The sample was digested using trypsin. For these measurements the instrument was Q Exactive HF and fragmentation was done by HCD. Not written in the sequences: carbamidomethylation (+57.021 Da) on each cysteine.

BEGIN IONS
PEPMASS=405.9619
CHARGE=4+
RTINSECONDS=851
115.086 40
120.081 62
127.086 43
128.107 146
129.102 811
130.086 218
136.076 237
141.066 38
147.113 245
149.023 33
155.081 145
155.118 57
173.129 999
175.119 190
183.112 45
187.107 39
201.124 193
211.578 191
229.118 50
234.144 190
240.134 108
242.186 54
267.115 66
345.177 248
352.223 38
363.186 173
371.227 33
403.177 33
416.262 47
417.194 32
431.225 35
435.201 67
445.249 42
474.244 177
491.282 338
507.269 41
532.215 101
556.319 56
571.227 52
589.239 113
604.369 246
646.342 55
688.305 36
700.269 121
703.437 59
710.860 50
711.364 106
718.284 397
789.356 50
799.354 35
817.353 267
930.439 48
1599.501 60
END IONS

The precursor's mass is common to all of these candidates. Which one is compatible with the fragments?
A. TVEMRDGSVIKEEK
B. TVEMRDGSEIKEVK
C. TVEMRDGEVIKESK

Candidate C.

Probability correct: 99%
Fragment ions:
173.129 a(2)+
129.102 y(1)-H2O+
491.282 y(4)+
345.177 y(3)-H2O+
604.369 y(5)+
147.113 y(1)+
130.086 y(1)-NH3+
201.124 b(2)+
234.144 y(2)+
474.244 y(12)+++
363.186 y(3)+
703.437 y(6)+
646.342 y(11)++
242.186 int(IK)
789.356 b(7)+
229.118 int(VE)
710.860 y(12)++
183.112 b(2)-H2O+
445.249 y(8)++
507.269 y(13)+++
352.223 y(6)++
431.225 y(11)+++
371.227 int(IKE)
403.177 int(MRD)
417.194 int(EMR)